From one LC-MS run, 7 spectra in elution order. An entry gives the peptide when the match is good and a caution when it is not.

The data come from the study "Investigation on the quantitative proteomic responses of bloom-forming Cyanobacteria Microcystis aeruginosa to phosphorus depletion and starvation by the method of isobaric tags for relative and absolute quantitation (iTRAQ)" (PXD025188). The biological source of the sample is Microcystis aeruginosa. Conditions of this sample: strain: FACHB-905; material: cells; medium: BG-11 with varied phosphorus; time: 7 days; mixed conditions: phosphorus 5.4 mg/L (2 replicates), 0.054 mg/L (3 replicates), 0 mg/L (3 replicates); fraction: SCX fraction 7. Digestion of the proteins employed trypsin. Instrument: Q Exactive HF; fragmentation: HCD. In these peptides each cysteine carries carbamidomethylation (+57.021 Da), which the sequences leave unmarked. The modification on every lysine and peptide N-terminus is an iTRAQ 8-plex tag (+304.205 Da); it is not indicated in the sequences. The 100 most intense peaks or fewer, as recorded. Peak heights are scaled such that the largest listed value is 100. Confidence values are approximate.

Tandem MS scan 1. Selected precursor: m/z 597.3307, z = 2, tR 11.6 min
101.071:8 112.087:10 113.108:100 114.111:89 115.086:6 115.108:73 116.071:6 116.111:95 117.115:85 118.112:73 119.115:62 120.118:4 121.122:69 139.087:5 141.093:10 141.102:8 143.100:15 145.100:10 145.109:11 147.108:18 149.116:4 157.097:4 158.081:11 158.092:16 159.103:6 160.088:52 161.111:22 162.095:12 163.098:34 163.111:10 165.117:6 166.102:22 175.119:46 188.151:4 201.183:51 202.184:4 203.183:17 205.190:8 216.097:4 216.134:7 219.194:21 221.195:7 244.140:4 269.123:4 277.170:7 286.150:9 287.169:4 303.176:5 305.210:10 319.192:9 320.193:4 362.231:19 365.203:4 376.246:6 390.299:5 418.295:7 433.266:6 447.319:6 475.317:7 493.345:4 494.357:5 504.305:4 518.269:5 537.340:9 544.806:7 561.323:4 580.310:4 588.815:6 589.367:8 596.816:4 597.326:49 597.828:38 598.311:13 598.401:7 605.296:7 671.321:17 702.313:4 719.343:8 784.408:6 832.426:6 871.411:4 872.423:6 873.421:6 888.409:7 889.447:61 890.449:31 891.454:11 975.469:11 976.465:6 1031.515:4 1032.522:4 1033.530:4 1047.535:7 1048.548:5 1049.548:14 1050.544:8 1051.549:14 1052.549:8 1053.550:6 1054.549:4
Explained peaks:
m/z 101.071: Imm-Q
m/z 112.087: Imm-R-NH3
m/z 113.108: tag reporter
m/z 114.111: tag reporter
m/z 115.108: tag reporter
m/z 116.111: tag reporter
m/z 117.115: tag reporter
m/z 118.112: tag reporter
m/z 119.115: tag reporter
m/z 120.118: tag reporter
m/z 121.122: tag reporter
m/z 158.092: y1-NH3
m/z 175.119: y1
m/z 286.150: y2-NH3
m/z 303.176: y2
m/z 305.210: intact tag
m/z 362.231: b1
m/z 447.319: a2
m/z 475.317: b2
m/z 518.269: y4
m/z 588.815: p-NH3++
m/z 589.367: b3
m/z 597.326: p++
m/z 597.828: p++ isotope
m/z 605.296: y5
m/z 702.313: y6-NH3
m/z 719.343: y6
m/z 832.426: y7
First choice: GLNSSQQR - 0.90
Modifications: only the fixed ones
From protein: Putative peptidase (MAE_19490, B0JXE4)

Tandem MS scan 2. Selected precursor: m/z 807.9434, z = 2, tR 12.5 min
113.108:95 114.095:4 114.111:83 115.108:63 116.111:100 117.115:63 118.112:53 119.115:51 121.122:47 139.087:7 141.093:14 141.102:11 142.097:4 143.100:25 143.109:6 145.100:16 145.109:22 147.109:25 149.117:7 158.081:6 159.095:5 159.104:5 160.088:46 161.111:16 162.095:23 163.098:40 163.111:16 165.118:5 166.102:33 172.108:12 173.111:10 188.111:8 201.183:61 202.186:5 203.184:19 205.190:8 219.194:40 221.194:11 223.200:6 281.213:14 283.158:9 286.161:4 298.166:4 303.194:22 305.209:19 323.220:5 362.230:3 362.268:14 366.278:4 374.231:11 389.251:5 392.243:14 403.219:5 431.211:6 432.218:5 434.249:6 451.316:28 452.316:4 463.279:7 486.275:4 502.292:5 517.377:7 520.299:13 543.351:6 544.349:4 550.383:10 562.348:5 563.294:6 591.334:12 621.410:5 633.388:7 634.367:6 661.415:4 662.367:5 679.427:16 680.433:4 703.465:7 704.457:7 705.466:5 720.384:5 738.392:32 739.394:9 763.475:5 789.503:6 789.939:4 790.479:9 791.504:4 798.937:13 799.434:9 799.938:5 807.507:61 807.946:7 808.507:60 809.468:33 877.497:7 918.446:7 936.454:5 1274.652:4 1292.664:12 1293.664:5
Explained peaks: nothing assigned
First choice: unknown

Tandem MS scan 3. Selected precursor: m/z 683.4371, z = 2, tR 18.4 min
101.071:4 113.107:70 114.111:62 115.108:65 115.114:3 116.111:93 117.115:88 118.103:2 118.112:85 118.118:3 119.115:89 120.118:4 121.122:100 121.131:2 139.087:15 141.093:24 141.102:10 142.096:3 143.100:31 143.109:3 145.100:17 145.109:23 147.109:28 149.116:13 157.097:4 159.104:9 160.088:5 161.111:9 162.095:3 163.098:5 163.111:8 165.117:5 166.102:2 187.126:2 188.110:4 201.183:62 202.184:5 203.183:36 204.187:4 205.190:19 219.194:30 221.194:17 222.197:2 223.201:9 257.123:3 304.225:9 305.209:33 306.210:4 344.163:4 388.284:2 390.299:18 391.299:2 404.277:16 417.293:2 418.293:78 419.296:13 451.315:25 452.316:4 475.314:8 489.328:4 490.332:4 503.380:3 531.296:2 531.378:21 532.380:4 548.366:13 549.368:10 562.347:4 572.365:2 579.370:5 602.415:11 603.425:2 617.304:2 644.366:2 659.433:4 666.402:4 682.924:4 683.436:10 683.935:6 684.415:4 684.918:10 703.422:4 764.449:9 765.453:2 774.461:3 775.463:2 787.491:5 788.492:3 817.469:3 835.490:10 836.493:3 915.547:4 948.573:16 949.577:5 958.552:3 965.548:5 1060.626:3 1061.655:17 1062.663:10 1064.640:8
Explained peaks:
m/z 101.071: Imm-Q
m/z 113.107: tag reporter
m/z 114.111: tag reporter
m/z 115.108: tag reporter
m/z 115.114: tag reporter
m/z 116.111: tag reporter
m/z 117.115: tag reporter
m/z 118.103: tag reporter
m/z 118.112: tag reporter
m/z 118.118: tag reporter
m/z 119.115: tag reporter
m/z 120.118: tag reporter
m/z 121.122: tag reporter
m/z 257.123: int. AGQ
m/z 305.209: intact tag
m/z 306.210: intact tag isotope
m/z 390.299: a1
m/z 391.299: a1 isotope
m/z 418.293: b1
m/z 419.296: b1 isotope
m/z 451.315: y1
m/z 452.316: y1 isotope
m/z 503.380: a2
m/z 531.378: b2
m/z 532.380: b2 isotope
m/z 562.347: y2-NH3
m/z 579.370: y2
m/z 602.415: b3
m/z 659.433: b4
m/z 683.436: p++
m/z 683.935: p++ isotope
m/z 764.449: y4
m/z 765.453: y4 isotope
m/z 787.491: b5
m/z 788.492: b5 isotope
m/z 835.490: y5
m/z 836.493: y5 isotope
m/z 915.547: b6
m/z 948.573: y6
m/z 949.577: y6 isotope
First choice: IIAGQQK - 0.85
Modifications: only the fixed ones
From protein: GDP-mannose 4,6-dehydratase (gmd, B0JKM4)

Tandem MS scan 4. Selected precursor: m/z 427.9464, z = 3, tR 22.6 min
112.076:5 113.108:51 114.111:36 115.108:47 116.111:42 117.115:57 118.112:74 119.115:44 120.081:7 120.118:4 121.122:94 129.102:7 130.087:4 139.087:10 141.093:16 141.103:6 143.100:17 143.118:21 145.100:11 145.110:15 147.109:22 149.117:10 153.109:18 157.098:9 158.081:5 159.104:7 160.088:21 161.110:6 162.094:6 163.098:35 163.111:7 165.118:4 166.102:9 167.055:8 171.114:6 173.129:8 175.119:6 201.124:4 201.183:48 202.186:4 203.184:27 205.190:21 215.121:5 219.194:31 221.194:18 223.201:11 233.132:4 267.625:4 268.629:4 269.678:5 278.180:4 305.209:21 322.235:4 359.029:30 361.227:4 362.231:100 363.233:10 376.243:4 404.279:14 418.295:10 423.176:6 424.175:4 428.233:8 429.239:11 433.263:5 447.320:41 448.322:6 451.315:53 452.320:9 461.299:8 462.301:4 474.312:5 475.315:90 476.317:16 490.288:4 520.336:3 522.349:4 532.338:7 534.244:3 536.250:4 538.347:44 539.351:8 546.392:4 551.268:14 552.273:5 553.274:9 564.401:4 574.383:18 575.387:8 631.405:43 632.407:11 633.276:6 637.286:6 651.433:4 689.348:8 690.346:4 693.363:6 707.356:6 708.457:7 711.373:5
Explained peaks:
m/z 113.108: tag reporter
m/z 114.111: tag reporter
m/z 115.108: tag reporter
m/z 116.111: tag reporter
m/z 117.115: tag reporter
m/z 118.112: tag reporter
m/z 119.115: tag reporter
m/z 120.118: tag reporter
m/z 121.122: tag reporter
m/z 269.678: y2++
m/z 305.209: intact tag
m/z 362.231: b1
m/z 363.233: b1 isotope
m/z 447.320: a2
m/z 448.322: a2 isotope
m/z 451.315: y1
m/z 452.320: y1 isotope
m/z 475.315: b2
m/z 476.317: b2 isotope
m/z 520.336: y2-H2O
m/z 538.347: y2
m/z 539.351: y2 isotope
m/z 546.392: a3
m/z 574.383: b3
m/z 575.387: b3 isotope
m/z 631.405: b4
m/z 632.407: b4 isotope
m/z 651.433: y3
m/z 708.457: y4
First choice: GIVGLSK - 0.80

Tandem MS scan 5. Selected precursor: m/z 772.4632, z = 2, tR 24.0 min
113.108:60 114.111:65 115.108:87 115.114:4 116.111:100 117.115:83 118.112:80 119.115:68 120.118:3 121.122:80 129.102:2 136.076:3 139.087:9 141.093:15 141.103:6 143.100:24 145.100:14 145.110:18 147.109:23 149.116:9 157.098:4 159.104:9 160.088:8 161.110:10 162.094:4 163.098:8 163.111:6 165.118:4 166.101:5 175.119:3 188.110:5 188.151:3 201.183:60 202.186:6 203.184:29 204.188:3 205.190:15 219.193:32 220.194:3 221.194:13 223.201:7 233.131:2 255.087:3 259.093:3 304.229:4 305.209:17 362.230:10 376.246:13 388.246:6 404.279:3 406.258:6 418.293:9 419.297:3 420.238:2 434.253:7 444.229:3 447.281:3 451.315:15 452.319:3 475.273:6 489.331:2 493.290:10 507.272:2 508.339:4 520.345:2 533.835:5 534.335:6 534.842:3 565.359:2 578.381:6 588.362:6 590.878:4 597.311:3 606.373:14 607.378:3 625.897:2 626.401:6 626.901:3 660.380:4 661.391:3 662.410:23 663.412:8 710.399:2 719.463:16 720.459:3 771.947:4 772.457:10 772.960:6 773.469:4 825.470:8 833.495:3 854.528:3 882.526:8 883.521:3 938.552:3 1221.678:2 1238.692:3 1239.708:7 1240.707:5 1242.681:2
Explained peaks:
m/z 113.108: tag reporter
m/z 114.111: tag reporter
m/z 115.108: tag reporter
m/z 115.114: tag reporter
m/z 116.111: tag reporter
m/z 117.115: tag reporter
m/z 118.112: tag reporter
m/z 119.115: tag reporter
m/z 120.118: tag reporter
m/z 121.122: tag reporter
m/z 136.076: Imm-Y
m/z 305.209: intact tag
m/z 406.258: b1
m/z 451.315: y1
m/z 452.319: y1 isotope
m/z 493.290: b2
m/z 508.339: y2
m/z 565.359: y3
m/z 578.381: a3
m/z 588.362: b3-H2O
m/z 606.373: b3
m/z 607.378: b3 isotope
m/z 662.410: y4
m/z 663.412: y4 isotope
m/z 719.463: b4
m/z 825.470: y5
m/z 854.528: a5
m/z 882.526: b5
m/z 938.552: y6
First choice: TSIIYPGGK - 0.99
Modifications: only the fixed ones
From protein: McyB protein (mcyB, B0JPV4)

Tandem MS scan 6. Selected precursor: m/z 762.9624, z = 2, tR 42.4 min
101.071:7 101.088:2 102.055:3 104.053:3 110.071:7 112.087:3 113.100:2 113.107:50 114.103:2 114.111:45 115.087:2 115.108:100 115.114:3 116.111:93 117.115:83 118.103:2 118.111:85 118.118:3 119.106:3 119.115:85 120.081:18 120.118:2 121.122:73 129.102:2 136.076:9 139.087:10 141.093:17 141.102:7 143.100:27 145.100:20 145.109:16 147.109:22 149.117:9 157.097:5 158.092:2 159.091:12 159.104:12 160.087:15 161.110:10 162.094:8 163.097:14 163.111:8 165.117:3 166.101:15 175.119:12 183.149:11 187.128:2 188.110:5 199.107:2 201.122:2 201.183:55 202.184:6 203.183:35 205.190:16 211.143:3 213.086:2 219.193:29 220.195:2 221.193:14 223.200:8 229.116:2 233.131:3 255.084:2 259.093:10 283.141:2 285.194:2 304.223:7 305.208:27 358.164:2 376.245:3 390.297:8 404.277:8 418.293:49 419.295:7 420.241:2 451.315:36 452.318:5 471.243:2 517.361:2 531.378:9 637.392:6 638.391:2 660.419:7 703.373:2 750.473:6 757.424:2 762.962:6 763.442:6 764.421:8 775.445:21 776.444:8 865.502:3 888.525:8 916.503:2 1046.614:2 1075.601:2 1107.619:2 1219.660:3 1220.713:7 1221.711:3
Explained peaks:
m/z 102.055: Imm-E
m/z 113.107: tag reporter
m/z 114.103: tag reporter
m/z 114.111: tag reporter
m/z 115.108: tag reporter
m/z 115.114: tag reporter
m/z 116.111: tag reporter
m/z 117.115: tag reporter
m/z 118.103: tag reporter
m/z 118.111: tag reporter
m/z 118.118: tag reporter
m/z 119.106: tag reporter
m/z 119.115: tag reporter
m/z 120.118: tag reporter
m/z 121.122: tag reporter
m/z 159.091: Imm-W
m/z 305.208: intact tag
m/z 390.297: a1
m/z 418.293: b1
m/z 419.295: b1 isotope
m/z 451.315: y1
m/z 452.318: y1 isotope
m/z 471.243: int. IEDL
m/z 531.378: b2
m/z 637.392: y2
m/z 638.391: y2 isotope
m/z 660.419: b3
m/z 750.473: y3
m/z 762.962: p++
m/z 775.445: b4
m/z 776.444: b4 isotope
m/z 865.502: y4
m/z 888.525: b5
m/z 1107.619: y6
First choice: LIEDLWK - 0.75

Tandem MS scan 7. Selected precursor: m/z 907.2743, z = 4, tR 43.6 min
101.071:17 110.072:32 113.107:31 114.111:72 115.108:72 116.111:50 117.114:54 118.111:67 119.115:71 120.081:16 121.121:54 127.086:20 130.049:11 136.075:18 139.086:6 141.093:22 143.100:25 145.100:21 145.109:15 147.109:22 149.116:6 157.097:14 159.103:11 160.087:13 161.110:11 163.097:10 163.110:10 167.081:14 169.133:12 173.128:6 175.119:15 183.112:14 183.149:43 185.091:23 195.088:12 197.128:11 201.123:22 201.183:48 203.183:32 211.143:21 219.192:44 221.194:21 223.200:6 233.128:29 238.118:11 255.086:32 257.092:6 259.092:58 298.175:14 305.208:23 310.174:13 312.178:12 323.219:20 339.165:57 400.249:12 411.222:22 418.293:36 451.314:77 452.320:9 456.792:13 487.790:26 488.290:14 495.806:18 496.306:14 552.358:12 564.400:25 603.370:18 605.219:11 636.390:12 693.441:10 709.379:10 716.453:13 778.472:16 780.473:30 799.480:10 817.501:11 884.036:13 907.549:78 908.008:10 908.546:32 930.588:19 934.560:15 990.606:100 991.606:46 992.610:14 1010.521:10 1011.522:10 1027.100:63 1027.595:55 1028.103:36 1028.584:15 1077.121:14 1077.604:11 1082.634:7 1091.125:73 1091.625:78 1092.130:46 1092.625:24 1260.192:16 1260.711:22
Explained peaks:
m/z 101.071: Imm-Q
m/z 113.107: tag reporter
m/z 114.111: tag reporter
m/z 115.108: tag reporter
m/z 116.111: tag reporter
m/z 117.114: tag reporter
m/z 118.111: tag reporter
m/z 119.115: tag reporter
m/z 121.121: tag reporter
m/z 298.175: int. TVP
m/z 305.208: intact tag
m/z 418.293: b1
m/z 451.314: y1
m/z 452.320: y1 isotope
m/z 495.806: y6++
m/z 496.306: y6++ isotope
m/z 564.400: y2
m/z 603.370: b3
m/z 693.441: y3
m/z 716.453: b4
m/z 778.472: b11++
m/z 780.473: y4
m/z 817.501: b5
m/z 930.588: b6
m/z 990.606: y6
m/z 991.606: y6 isotope
m/z 992.610: y6 2nd isotope
m/z 1027.100: b16++
m/z 1027.595: b16++ isotope
m/z 1028.103: b16++ 2nd isotope
m/z 1091.125: b17++
m/z 1091.625: b17++ isotope
m/z 1092.130: b17++ 2nd isotope
m/z 1092.625: b17++ 3rd isotope
m/z 1260.192: b21-H2O++
First choice: LGQLTLIQIDRPLTADQPSATVPLSELK - 0.99
Modifications: only the fixed ones
From protein: Collagen-like protein (MAE_28060, B0JJI6)